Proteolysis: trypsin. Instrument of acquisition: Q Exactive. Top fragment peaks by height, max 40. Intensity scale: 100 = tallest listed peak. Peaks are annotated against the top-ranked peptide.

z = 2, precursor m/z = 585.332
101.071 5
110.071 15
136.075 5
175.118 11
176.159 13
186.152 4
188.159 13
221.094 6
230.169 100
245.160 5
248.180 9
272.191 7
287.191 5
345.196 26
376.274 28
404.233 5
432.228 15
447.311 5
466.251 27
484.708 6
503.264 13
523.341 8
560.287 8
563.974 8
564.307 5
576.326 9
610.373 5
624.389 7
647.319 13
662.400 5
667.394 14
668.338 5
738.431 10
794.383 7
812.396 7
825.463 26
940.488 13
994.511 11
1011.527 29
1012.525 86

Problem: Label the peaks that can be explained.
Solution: y1 +K[+229.1629] = 376.27; y2 +F = 523.34; y3 +S = 610.37; y4 +G = 667.39; y5 +A = 738.43; y6 +S = 825.46; b1 +[+229.1629]-D = 345.20; b2 +S = 432.23; b3 +A = 503.26; b4 +G = 560.29; b5 +S = 647.32; b6 +F = 794.38; a2 = 404.23; prec-H2O++ = 576.33; tag ion = 230.17

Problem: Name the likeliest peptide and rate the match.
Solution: {"[+229.1629]-DSAGSFK[+229.1629]": 0.99}

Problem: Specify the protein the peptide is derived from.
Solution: PH domain-containing protein (NEMVEDRAFT_v1g247546, A7SUU5), residues 101 to 107.

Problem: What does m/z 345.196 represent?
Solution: Peak m/z 345.196 -> b1: the first residue (D), charge 1+.

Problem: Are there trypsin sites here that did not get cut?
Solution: It has none.

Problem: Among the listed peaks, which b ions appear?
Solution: b1, b2, b3, b4, b5 and b6.